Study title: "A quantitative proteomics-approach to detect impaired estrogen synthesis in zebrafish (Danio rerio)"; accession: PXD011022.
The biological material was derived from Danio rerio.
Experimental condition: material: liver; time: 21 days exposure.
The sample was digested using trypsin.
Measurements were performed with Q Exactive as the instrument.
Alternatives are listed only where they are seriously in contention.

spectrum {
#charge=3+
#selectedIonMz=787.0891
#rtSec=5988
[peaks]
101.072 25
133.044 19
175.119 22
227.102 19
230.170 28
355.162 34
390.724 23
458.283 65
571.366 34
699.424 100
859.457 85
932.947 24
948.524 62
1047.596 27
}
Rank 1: (tmt)-VEIQC(cam)PEQVVGGIYGVLNR [strong]
Modified residues: a TMT 6/10/11-plex tag on the N-terminus and carbamidomethylation on C5
Chemical formula: C101[13C]4H172N27[15N]O31S
Backbone bonds with an ion: 7 of 18
Measured neutral mass: 2358.245 Da
Cleavage: one end was not made by the enzyme
Order not fixed by the main ion series: V1-E2, P6-V9, G11-N18
Peak labels: 175.119 y1 | 948.524 y9 | 1047.596 y10 | 458.283 b2 | 571.366 b3 | 699.424 b4 | 859.457 b5 | 227.102 internal PE | 355.162 internal PEQ | 101.072 imm(Q) | 133.044 imm(C(cam)) | 230.170 intact tag